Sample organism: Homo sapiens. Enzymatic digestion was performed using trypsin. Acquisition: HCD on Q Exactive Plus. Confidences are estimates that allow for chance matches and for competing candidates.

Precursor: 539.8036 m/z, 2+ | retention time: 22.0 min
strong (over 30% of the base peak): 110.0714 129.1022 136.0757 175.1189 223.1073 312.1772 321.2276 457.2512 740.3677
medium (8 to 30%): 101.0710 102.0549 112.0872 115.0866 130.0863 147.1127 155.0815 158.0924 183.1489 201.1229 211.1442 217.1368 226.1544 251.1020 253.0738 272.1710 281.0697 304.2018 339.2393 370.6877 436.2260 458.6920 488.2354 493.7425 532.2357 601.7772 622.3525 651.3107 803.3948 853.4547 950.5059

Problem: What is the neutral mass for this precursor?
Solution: Taking the proton mass 1.00728 off the m/z and then multiplying by 2 gives 1077.593 Da.

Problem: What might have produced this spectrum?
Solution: KPLPADPQGR
Match confidence: 0.99

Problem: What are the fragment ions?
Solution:
175.1189: y1
457.2512: y4
740.3677: y7
370.6877: y7++
853.4547: y8
950.5059: y9
226.1544: b2
339.2393: b3
622.3525: b6
158.0924: y1-NH3
321.2276: b3-H2O
101.0710: immonium Q
112.0872: immonium R-NH3

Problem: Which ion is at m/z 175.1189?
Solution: m/z: 175.1189 | Ion: y1 | Description: the last residue (R), charge 1+

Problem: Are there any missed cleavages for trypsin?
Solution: Count: 0.

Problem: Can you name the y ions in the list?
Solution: y1, y4, y7, y8 and y9.

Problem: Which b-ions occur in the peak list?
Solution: b2, b3 and b6.